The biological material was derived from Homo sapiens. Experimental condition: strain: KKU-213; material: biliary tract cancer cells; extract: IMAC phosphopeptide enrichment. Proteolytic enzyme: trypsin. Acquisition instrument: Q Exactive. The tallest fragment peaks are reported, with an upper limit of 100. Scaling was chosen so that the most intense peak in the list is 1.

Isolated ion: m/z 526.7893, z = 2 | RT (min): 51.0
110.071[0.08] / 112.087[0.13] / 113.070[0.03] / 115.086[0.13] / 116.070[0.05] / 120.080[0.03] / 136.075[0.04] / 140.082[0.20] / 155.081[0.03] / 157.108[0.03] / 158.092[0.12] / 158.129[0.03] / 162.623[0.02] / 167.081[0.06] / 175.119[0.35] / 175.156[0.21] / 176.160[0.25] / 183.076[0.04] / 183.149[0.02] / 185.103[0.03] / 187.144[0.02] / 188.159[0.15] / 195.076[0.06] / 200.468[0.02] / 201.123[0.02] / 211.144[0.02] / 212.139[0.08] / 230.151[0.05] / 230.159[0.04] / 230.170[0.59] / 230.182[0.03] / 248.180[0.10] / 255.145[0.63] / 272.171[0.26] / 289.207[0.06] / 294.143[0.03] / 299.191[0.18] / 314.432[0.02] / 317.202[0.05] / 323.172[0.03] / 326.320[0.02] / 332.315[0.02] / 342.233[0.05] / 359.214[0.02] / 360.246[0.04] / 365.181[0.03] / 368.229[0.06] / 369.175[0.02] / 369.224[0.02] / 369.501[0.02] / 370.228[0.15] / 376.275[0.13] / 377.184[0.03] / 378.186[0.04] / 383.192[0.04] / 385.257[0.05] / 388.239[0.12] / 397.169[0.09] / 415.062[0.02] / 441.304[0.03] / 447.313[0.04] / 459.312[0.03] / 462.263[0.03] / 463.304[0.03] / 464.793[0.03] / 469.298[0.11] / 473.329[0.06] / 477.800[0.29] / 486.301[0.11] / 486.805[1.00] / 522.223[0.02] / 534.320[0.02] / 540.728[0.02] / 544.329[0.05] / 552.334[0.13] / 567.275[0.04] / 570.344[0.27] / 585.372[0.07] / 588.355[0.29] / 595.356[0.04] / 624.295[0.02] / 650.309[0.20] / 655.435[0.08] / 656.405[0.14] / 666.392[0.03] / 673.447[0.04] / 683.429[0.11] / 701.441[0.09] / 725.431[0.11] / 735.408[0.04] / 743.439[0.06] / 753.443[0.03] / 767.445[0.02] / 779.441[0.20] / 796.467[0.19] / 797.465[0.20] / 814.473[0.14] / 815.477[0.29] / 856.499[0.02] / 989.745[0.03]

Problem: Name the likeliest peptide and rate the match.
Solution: [+229.1629]-S[+79.9663]AVTLPR (confident, 99%)

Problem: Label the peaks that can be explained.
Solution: imm. R-NH3 at 112.087; y1-H2O at 157.108; y1-NH3 at 158.092; y1 at 175.119; tag ion at 230.170; y2-NH3 at 255.145; y2 at 272.171; y3-NH3 at 368.229; a1 at 369.175; b2-H3PO4 at 370.228; y3 at 385.257; b1 at 397.169; b3-H3PO4 at 469.298; parent-H3PO4++ at 477.800; y4 at 486.301; b3 at 567.275; b4-H3PO4 at 570.344; y5 at 585.372; b4-H2O at 650.309; y6 at 656.405; b5-H3PO4 at 683.429

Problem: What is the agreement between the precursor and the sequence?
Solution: Since the calculated m/z is 526.7888, the error works out to +1.0 ppm.